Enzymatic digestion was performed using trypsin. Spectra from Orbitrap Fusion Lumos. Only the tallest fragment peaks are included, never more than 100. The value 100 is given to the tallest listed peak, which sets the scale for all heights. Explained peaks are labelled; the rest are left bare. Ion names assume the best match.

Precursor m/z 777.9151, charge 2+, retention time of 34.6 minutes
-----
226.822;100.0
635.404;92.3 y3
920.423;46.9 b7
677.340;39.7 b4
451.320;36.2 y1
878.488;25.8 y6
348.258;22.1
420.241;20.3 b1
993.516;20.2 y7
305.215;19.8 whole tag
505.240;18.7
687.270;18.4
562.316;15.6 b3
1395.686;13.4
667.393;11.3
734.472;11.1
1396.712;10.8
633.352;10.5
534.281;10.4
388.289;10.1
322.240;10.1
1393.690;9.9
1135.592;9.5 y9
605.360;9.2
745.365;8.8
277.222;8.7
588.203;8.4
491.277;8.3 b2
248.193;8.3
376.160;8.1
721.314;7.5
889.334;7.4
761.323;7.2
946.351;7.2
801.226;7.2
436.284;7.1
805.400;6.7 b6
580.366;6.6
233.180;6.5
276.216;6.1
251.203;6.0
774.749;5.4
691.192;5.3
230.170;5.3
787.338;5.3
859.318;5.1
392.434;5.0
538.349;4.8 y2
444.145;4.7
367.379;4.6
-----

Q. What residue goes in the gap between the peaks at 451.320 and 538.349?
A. The gap equals 87.029 and corresponds to serine (S), which has a residue mass of 87.032.

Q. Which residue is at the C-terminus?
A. Lysine, i.e. K.

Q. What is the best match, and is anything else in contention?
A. (+304.21)-DAAN(+0.98)GADPSK(+304.21)
Conf.: 0.99